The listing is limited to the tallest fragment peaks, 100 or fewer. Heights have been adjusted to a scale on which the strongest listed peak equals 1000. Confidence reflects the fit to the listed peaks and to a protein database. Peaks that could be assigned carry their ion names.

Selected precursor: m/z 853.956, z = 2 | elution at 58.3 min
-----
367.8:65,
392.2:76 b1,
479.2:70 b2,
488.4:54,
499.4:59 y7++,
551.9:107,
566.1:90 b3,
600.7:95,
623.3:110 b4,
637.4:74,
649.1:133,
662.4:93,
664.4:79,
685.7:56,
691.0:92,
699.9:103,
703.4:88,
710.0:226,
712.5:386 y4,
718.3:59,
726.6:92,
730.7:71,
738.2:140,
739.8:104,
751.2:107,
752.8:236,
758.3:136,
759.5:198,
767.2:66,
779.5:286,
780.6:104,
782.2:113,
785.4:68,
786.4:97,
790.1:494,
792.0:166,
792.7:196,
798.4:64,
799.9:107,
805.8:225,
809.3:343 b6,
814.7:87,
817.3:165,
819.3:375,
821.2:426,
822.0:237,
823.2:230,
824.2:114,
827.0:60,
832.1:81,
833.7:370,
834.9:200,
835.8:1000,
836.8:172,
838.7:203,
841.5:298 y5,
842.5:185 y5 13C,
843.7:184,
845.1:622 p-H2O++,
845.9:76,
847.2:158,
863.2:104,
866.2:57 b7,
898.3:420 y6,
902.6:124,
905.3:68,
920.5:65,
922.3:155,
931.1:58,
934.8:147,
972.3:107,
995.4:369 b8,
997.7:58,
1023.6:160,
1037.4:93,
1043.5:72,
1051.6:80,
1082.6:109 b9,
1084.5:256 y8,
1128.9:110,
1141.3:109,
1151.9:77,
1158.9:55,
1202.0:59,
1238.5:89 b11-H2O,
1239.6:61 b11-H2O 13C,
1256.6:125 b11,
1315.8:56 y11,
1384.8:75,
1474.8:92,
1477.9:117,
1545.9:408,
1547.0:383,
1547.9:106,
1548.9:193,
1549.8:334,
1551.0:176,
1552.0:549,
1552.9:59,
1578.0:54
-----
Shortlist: {"[TMTpro]-SSSGSVGESSSK[TMTpro]": 0.99}
Mods: a TMTpro tag on the N-terminus and a TMTpro tag on K12
Backbone bonds with an ion: 10 of 11
Peptide ends: one end was not made by the enzyme
Residues the ladder does not order: none

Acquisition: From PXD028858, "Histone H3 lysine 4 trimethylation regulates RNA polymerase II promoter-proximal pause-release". Taxonomy: Mus musculus. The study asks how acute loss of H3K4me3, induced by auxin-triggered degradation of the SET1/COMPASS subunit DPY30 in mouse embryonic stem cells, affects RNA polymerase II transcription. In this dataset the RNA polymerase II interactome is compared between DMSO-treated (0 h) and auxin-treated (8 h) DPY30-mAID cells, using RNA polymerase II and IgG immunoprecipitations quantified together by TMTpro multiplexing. Sample conditions: strain: E14 embryonic stem cells, DPY30-mAID; material: cells; extract: immunoprecipitate; mixed conditions: vehicle (DMSO) 0 h and auxin 8 h; anti-RNA polymerase II and IgG control pull-downs. The proteins were cleaved with trypsin. The mass spectrometer used was Orbitrap Fusion Lumos, with CID as the fragmentation method. Expect fragment mass errors of up to 0.5 m/z.